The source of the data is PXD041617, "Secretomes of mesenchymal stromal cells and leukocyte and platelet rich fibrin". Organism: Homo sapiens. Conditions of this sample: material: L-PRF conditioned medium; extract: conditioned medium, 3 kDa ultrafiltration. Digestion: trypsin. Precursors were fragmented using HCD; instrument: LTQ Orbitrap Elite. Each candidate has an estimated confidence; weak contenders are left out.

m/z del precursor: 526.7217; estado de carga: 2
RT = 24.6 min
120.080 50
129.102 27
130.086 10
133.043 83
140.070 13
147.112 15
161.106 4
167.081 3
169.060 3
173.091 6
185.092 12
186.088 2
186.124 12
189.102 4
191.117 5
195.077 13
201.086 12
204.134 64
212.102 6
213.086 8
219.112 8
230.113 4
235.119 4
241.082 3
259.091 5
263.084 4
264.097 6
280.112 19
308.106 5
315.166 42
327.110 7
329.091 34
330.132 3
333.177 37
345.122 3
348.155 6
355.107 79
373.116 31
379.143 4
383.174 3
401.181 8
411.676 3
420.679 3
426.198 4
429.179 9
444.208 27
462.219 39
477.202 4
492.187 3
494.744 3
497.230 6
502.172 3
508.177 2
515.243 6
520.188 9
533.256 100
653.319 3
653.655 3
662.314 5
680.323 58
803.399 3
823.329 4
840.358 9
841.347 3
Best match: (pyro)-ETC(cam)FAEEGK
Confidence in the match: favoured
Precursor neutral mass: 1051.429 Da
Peak labels: immonium F (120.080); y1-H2O (129.102); y1-NH3 (130.086); immonium C(cam) (133.043); y1 (147.112); internal AE-CO (173.091); a2 (185.092); y2-H2O (186.124); internal FA-CO (191.117); b2-H2O (195.077); internal AE (201.086); y2 (204.134); b2 (213.086); internal FA (219.112); internal EE-H2O (241.082); internal EE (259.091); internal C(cam)F-CO (280.112); internal C(cam)F (308.106); y3-H2O (315.166); internal AEE (330.132); y3 (333.177); a3 (345.122); internal FAE (348.155); b3-H2O (355.107); b3 (373.116); internal C(cam)FA (379.143); y7-H2O^2 (411.676); y7^2 (420.679); y4-H2O (444.208); y4 (462.219); a4 (492.187); b4-H2O (502.172); y5-H2O (515.243); b4 (520.188); y5 (533.256); y6-H2O (662.314); y6 (680.323); y7-NH3 (823.329); y7 (840.358)